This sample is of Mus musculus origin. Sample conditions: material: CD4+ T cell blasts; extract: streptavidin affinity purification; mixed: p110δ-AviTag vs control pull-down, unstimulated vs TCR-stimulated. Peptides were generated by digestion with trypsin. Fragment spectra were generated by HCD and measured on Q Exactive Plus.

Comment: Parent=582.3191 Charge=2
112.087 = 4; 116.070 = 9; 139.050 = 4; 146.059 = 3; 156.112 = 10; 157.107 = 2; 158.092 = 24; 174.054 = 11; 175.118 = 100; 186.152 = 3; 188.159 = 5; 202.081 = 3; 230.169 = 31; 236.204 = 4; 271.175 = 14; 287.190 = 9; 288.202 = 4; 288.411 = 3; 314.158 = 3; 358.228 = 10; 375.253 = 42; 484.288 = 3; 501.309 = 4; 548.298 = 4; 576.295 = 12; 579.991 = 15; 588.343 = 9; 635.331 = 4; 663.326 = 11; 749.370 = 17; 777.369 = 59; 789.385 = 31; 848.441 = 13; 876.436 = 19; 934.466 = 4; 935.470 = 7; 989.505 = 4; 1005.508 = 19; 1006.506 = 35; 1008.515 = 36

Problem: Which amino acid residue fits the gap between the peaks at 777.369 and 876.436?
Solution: The interval measures 99.067 and matches valine (V), residue mass 99.068.

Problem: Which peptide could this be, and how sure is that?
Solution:
- (tmt)-GAW(diox)SNVLR | 0.90

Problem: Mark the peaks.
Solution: 112.087 = immonium R-NH3; 157.107 = y1-H2O+; 158.092 = y1-NH3+; 175.118 = y1+; 202.081 = SN internal; 230.169 = whole tag; 271.175 = y2-NH3+; 287.190 = b1+; 288.202 = y2+; 358.228 = b2+; 484.288 = y4-NH3+; 501.309 = y4+; 548.298 = a3+; 576.295 = b3+; 588.343 = y5+; 635.331 = a4+; 663.326 = b4+; 749.370 = a5+; 777.369 = b5+; 789.385 = y6-NH3+; 848.441 = a6+; 876.436 = b6+

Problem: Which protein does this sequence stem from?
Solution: ADP/ATP translocase 1 (Slc25a4, P48962), residues 273 to 280 (not unique: other genes encoding it, 1).

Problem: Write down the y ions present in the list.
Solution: y1, y2, y4 and y5.